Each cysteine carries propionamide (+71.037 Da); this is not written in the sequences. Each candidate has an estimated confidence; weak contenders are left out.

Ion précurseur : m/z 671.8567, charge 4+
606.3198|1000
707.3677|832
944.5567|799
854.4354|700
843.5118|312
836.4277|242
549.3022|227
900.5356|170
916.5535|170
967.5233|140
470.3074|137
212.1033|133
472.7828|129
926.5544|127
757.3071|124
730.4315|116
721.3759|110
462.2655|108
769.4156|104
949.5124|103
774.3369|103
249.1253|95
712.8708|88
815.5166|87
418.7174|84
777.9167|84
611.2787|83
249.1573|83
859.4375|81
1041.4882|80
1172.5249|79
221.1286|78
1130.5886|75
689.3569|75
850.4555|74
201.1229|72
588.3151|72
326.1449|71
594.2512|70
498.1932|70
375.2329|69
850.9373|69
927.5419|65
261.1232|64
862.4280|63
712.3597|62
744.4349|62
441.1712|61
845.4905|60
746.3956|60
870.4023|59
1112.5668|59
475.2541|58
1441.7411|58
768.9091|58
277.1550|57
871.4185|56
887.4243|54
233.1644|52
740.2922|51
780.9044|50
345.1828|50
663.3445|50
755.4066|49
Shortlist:
1. VTLRPYLTPNNN(deam)GLYIFTGSSTVR, 70%
2. VTLRPYLTPNN(deam)NGLYIFTGSSTVR, 15%
3. VTLRPYLTPN(deam)NNGLYIFTGSSTVR, 10%
These differ only in where the modification sits.
Species: Bos taurus; Observed mass: 2683.398 Da
Labelled peaks (top candidate):
375.2329: y3
462.2655: y4
549.3022: y5
606.3198: y6
707.3677: y7
854.4354: y8
967.5233: y9
1130.5886: y10
201.1229: b2
470.3074: b4
730.4315: b6
843.5118: b7
944.5567: b8
472.7828: b8²⁺
1441.7411: b13
721.3759: b13²⁺
777.9167: b14²⁺
859.4375: b15²⁺
588.3151: y6-H2O
689.3569: y7-H2O
345.1828: y7-H2O²⁺
836.4277: y8-H2O
418.7174: y8-H2O²⁺
949.5124: y9-H2O
475.2541: y9-H2O²⁺
1112.5668: y10-H2O
862.4280: y16-NH3²⁺
926.5544: b8-H2O
927.5419: b8-NH3
712.3597: b13-H2O²⁺
712.8708: b13-NH3²⁺
768.9091: b14-H2O²⁺
850.9373: b15-NH3²⁺
815.5166: a7
212.1033: int. PN
221.1286: int. FT-CO
249.1253: int. FT
249.1573: int. YL-CO
261.1232: int. PY
277.1550: int. YL
326.1449: int. PNN
441.1712: int. PNNN(deam)
498.1932: int. PNNN(deam)G
611.2787: int. PNNN(deam)GL
769.4156: b14-H2O²⁺ isotope

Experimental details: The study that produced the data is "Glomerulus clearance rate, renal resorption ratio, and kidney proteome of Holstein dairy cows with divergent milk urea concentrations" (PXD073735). The analysed material came from Bos taurus. Sample details: strain: German Holstein; material: kidney cortex and medulla; medium: total mixed ration, 15% crude protein. Protease for the digest: trypsin. Run on Q Exactive HF.